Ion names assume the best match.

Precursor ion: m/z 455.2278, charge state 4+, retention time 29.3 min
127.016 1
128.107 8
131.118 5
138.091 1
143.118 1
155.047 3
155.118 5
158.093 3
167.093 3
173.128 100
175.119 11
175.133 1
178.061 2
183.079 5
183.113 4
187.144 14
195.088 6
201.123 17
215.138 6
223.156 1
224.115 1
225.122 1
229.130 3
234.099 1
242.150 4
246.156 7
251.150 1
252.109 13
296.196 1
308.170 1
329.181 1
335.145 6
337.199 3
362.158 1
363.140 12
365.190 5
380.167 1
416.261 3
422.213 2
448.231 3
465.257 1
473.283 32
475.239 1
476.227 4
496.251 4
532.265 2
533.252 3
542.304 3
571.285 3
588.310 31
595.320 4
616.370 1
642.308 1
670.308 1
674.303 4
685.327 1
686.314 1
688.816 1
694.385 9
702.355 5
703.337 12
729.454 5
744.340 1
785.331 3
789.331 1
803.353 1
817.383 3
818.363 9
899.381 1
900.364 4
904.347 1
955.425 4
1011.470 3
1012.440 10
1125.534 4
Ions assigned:
* 158.093 = y1-NH3
* 167.093 = internal-GH-CO
* 173.128 = a2
* 175.119 = y1
* 183.113 = b2-H2O
* 195.088 = internal-GH
* 201.123 = b2
* 223.156 = internal-HL-CO
* 229.130 = y2-NH3
* 242.150 = internal-IQ
* 246.156 = y2
* 251.150 = internal-HL
* 252.109 = internal-GGH
* 296.196 = b3-H2O
* 308.170 = internal-GHL
* 329.181 = internal-SIQ
* 365.190 = internal-GGHL
* 380.167 = internal-QGGH
* 416.261 = y4
* 473.283 = y5
* 571.285 = y6-NH3
* 588.310 = y6
* 686.314 = y7-NH3
* 688.816 = y14++
* 703.337 = y7
* 744.340 = y15-NH3++
* 818.363 = y8
* 955.425 = y9
* 1012.440 = y10
* 1125.534 = y11
First choice: LSIQGGHLGHDN[+0.9840]N[+0.9840]GGIAR
Assignment confidence: near certain
Alternative assignments: none
Elemental formula: C75H120N26O27
Monoisotopic mass: 1816.8816 Da
Bond coverage: 12 of 17
Precursor neutral mass: 1816.882 Da
Order taken from the database: L1-S2, I3-Q4, G5-H7, G15-I16

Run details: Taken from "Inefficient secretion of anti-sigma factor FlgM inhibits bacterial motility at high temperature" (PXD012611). Sample source (organism): Escherichia coli. Sample conditions: run type: fraction series; material: cells; pool: peptides of all growth temperatures (37°C and 42°C); extract: high pH reversed-phase peptide fraction. Protease used: trypsin. Tandem mass spectra were obtained on Q Exactive.